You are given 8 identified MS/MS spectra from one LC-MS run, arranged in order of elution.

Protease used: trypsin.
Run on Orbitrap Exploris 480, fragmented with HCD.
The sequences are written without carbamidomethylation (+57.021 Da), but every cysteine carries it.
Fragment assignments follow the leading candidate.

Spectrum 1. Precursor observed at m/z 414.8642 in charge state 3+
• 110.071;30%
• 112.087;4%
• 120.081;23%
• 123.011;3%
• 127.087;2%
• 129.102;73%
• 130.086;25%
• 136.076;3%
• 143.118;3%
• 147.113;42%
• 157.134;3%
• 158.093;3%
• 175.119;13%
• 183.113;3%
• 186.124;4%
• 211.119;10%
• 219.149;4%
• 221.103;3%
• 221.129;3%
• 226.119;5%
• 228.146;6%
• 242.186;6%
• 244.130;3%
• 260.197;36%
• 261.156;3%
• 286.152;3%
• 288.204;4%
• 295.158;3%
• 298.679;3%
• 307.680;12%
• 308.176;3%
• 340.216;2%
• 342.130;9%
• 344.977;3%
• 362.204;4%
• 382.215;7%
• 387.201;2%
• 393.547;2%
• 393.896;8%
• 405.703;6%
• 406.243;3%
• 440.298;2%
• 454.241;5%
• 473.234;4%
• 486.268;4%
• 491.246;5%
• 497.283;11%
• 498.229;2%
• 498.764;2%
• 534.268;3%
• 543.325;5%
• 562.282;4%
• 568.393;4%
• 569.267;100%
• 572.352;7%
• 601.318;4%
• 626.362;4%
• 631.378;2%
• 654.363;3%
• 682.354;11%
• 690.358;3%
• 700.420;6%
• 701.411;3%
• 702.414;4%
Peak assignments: immonium R-NH3 112.087, immonium F 120.081, y1-H2O 129.102, y1-NH3 130.086, y1 147.113, y2-NH3 244.130, y2 261.156, y3 362.204, y4-H2O 473.234, y4 491.246, y5 562.282
Rank 1: FREM(ox)TAETNK, 90%

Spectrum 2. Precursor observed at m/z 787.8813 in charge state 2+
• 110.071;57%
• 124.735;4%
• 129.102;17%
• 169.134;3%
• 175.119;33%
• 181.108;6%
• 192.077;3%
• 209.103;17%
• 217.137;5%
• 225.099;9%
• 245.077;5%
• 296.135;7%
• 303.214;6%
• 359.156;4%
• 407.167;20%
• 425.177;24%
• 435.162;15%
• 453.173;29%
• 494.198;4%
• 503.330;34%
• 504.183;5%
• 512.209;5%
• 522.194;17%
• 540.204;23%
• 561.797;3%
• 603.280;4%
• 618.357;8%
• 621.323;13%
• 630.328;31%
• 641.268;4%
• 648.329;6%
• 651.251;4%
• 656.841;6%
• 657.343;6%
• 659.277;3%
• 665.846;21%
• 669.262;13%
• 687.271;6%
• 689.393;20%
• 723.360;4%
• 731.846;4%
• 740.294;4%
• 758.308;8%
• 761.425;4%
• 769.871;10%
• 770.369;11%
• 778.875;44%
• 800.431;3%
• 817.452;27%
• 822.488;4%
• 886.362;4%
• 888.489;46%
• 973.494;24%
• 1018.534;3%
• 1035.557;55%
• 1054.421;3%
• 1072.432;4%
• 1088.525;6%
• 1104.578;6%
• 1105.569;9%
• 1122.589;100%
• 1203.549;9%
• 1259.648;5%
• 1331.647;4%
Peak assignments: immonium H 110.071, y1 175.119, internal-AH-CO 181.108, internal-AH 209.103, internal-HS 225.099, b2 245.077, internal-AHS 296.135, y2 303.214, a4 425.177, b4-H2O 435.162, b4 453.173, y4 503.330, a5 512.209, b5-H2O 522.194, b5 540.204, y10++ 561.797, y5 618.357, y11-H2O++ 621.323, y11++ 630.328, y12-H2O++ 656.841, y12-H2O++ M+1 657.343, a6 659.277, y12++ 665.846, b6-H2O 669.262, b6 687.271, y6 689.393, y13++ 723.360, b7-H2O 740.294, b7 758.308, p-H2O++ 778.875, y7-NH3 800.431, y7 817.452, b8 886.362, y8 888.489, y9-NH3 1018.534, y9 1035.557, b10-H2O 1054.421, b10 1072.432, y10-H2O 1104.578, y10-NH3 1105.569, y10 1122.589, y11 1259.648
Rank 1: EDAHSFAQADTVKR, 99%

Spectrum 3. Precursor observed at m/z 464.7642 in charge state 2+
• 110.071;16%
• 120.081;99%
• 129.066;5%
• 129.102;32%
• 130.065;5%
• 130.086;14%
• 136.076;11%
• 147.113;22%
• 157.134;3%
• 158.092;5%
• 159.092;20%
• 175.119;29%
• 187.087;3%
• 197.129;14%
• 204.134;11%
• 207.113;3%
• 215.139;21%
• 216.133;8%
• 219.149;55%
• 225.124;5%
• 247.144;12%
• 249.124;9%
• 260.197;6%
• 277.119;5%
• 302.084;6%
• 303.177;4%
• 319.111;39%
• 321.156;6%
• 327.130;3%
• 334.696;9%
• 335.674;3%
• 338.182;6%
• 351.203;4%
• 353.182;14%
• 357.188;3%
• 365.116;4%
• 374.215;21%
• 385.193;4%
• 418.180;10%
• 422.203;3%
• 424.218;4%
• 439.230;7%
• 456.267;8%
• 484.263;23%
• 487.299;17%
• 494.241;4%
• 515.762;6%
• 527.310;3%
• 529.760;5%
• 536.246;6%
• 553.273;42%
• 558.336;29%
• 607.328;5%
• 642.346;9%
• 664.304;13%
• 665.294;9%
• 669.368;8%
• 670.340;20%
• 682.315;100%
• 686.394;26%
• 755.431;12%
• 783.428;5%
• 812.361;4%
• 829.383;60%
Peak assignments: y1-NH3 158.092, y1 175.119, a2 215.139, b2-H2O 225.124, y2 303.177, b3-H2O 353.182, y3-NH3 357.188, y3 374.215, b4-H2O 424.218, y4 487.299, y5 558.336, y6-NH3 669.368, y6 686.394
Rank 1: EIQAIAQR, 99%

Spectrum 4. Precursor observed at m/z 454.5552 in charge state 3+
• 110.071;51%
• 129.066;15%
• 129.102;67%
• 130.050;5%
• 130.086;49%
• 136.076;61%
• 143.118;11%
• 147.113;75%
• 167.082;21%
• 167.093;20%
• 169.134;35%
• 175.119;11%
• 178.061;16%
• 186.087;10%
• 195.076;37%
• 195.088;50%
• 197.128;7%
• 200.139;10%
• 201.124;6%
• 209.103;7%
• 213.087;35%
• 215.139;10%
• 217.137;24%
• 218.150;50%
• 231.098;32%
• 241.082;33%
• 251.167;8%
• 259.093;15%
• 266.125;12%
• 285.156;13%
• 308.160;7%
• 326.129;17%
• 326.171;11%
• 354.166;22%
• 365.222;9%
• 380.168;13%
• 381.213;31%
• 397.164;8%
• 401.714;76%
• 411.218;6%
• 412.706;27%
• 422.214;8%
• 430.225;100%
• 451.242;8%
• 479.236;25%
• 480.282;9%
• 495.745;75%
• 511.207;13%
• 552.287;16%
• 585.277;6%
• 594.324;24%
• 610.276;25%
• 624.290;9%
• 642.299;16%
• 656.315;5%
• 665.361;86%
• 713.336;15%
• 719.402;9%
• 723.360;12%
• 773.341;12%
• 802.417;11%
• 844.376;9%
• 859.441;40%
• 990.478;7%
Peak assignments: immonium H 110.071, y1-H2O 129.102, y1-NH3 130.086, immonium Y 136.076, y1 147.113, internal-GH-CO 167.093, internal-AN 186.087, internal-GH 195.088, y2-H2O 200.139, y2-NH3 201.124, internal-HA 209.103, y2 218.150, a2 231.098, b2-H2O 241.082, b2 259.093, internal-GHA 266.125, internal-ANV 285.156, internal-MGH 326.129, b3-H2O 354.166, internal-GHAN 380.168, y3 381.213, internal-MGHA 397.164, y7++ 401.714, internal-HANV 422.214, y8++ 430.225, y4 480.282, y9++ 495.745, y10++ 552.287, y5 594.324, y6 665.361, y7 802.417, y8 859.441, y9 990.478
Rank 1: EELMGHANVYAK, 99%

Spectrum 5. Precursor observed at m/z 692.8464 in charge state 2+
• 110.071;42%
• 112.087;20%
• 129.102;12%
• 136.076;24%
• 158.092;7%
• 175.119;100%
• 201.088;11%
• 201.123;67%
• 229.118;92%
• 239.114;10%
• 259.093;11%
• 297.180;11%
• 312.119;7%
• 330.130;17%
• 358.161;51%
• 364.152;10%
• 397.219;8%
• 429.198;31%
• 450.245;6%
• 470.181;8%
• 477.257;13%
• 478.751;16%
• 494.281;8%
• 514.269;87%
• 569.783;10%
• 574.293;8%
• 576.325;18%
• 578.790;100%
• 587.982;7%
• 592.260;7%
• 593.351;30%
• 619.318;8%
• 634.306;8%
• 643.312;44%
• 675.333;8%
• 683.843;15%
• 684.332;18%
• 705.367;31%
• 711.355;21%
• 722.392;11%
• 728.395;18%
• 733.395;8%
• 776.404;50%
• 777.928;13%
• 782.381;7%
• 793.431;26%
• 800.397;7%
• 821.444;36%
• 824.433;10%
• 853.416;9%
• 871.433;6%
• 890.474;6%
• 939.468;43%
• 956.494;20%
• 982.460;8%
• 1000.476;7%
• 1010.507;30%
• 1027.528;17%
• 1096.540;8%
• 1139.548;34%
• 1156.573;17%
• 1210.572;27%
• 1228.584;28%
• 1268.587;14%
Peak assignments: immonium R-NH3 112.087, immonium Y 136.076, y1-NH3 158.092, y1 175.119, internal-EA 201.088, a2 201.123, b2 229.118, internal-EE 259.093, internal-EEA-H2O 312.119, internal-EEA 330.130, b3 358.161, internal-EAY 364.152, y6++ 397.219, b4 429.198, y3-NH3 477.257, y7++ 478.751, y3 494.281, y8++ 514.269, y9-H2O++ 569.783, y4-NH3 576.325, y9++ 578.790, b5 592.260, y4 593.351, y10-H2O++ 634.306, y10++ 643.312, p-H2O++ 683.843, p-NH3++ 684.332, y5-NH3 705.367, y5 722.392, y6-NH3 776.404, y6 793.431, y7-NH3 939.468, y7 956.494, y8-NH3 1010.507, y8 1027.528, y9-NH3 1139.548, y9 1156.573, b10 1210.572, y10-NH3 1268.587
Rank 1: VEEAYAEVYRR, 99%

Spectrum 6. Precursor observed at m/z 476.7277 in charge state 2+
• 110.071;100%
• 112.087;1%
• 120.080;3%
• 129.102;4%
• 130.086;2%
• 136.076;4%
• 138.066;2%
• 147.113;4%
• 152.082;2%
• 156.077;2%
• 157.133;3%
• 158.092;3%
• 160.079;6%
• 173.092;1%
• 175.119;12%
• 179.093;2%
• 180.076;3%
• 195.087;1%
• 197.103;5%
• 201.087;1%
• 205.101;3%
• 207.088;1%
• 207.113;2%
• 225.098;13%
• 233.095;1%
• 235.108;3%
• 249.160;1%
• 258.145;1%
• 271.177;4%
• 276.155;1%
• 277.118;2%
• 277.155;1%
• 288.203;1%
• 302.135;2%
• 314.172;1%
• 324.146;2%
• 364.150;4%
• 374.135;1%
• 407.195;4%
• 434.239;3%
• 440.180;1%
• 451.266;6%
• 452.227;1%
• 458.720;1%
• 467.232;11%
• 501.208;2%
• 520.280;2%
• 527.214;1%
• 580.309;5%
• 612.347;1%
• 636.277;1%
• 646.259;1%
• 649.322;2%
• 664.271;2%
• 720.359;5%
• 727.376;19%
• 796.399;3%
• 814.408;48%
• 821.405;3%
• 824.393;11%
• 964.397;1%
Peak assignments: y1-H2O 129.102, y1-NH3 130.086, y1 147.113, a2 205.101, b2 233.095, y2-H2O 258.145, y2 276.155, y3 407.195, y4 520.280, y5 649.322, y6 720.359, y7 821.405
Rank 1: MTAEIMEK, 90%

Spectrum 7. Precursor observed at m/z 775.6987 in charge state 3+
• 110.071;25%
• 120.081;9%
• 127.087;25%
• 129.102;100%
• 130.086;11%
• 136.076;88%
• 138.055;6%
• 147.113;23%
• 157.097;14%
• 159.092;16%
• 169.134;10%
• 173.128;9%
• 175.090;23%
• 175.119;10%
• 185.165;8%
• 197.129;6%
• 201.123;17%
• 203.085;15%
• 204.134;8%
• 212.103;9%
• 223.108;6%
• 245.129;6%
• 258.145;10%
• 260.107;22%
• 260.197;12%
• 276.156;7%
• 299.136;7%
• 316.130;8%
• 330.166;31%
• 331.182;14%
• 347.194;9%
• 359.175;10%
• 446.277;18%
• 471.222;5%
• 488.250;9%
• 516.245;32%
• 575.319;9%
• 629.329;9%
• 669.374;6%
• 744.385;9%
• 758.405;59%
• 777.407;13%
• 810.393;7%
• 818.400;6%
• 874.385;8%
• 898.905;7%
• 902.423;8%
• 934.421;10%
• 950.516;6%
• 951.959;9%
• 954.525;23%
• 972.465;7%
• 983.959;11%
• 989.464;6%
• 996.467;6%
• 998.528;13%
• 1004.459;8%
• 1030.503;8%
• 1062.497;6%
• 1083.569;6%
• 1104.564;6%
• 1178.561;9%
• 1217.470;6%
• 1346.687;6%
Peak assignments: immonium H 110.071, y1-H2O 129.102, y1-NH3 130.086, y1 147.113, immonium W 159.092, a2 175.090, b2 203.085, internal-VAS 258.145, b3 260.107, a4 331.182, b4 359.175, b16-H2O++ 810.393, y7 874.385, y16++ 898.905, y17-CH4SO++ 902.423, y17++ 934.421, y18-CH4SO++ 951.959, y18++ 983.959
Rank 1: AMGVVASAVGNHELDWGAEHM(ox)K, 90%

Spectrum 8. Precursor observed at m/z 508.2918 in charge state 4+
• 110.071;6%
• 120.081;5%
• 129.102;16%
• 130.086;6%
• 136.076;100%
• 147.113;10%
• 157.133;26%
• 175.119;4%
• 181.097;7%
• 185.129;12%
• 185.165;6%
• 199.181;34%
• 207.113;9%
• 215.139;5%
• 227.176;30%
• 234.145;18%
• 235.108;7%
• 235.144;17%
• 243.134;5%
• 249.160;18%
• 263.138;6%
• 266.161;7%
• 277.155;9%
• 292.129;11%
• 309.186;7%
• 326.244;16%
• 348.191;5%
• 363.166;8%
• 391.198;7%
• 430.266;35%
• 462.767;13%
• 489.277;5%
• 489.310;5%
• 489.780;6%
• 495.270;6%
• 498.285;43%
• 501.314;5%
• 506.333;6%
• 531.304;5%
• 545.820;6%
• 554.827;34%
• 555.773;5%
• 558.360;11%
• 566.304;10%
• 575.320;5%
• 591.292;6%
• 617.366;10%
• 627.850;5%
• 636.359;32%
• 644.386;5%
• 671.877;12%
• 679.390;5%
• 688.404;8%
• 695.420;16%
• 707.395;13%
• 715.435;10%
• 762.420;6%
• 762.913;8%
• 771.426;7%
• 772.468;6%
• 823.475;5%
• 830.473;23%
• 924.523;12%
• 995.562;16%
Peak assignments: immonium H 110.071, y1-H2O 129.102, y1-NH3 130.086, immonium Y 136.076, y1 147.113, internal-LA-CO 157.133, internal-LA 185.129, a2 199.181, internal-AY-CO 207.113, b2 227.176, y2 234.145, internal-AY 235.108, internal-VY-CO 235.144, internal-YL-CO 249.160, internal-VY 263.138, internal-HK 266.161, internal-YL 277.155, internal-YQ 292.129, b3 326.244, internal-AYL 348.191, internal-YQA 363.166, internal-VYQ 391.198, y4 430.266, y8++ 462.767, y9-H2O++ 489.277, b4 489.310, y9-H2O++ M+1 489.780, internal-TQHK 495.270, y9++ 498.285, y10-H2O++ 545.820, y10++ 554.827, y5 558.360, b5 617.366, y11-NH3++ 627.850, y11++ 636.359, y12++ 671.877, b6 688.404, y6 695.420, y13++ 707.395, y14-H2O++ 762.420, y14-NH3++ 762.913, y14++ 771.426, y7 823.475, y8 924.523, y9 995.562
Rank 1: LLVYQAAYLATQHKPVSK, 99%